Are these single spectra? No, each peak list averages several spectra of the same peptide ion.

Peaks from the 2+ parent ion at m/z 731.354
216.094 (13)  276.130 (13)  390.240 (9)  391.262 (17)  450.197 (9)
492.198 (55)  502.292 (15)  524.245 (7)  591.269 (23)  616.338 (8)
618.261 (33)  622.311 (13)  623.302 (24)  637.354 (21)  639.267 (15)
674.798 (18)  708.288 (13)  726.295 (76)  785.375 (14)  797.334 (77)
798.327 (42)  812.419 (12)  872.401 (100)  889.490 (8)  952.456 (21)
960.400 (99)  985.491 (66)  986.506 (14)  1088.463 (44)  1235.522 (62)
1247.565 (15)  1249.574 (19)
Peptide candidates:
1. LIFQYASFN[+0.9840]N[+0.9840]SR, 99%
Mods: deamidation on N9 and deamidation on N10 | Chemical formula: C67H96N16O21 | Theoretical neutral mass: 1460.6936 Da | Cleavages seen: 8 of 11
Matched peaks: {"960.400": "y8", "797.334": "y7", "726.295": "y6", "1235.522": "y10", "492.198": "y4", "1088.463": "y9", "798.327": "y7 13C", "618.261": "y10^2+", "674.798": "y11^2+", "639.267": "y5", "502.292": "b4", "276.130": "int FQ", "708.288": "y6-H2O", "450.197": "int QYAS"}

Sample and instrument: This sample is of Zea mays origin. Fragmentation: CID.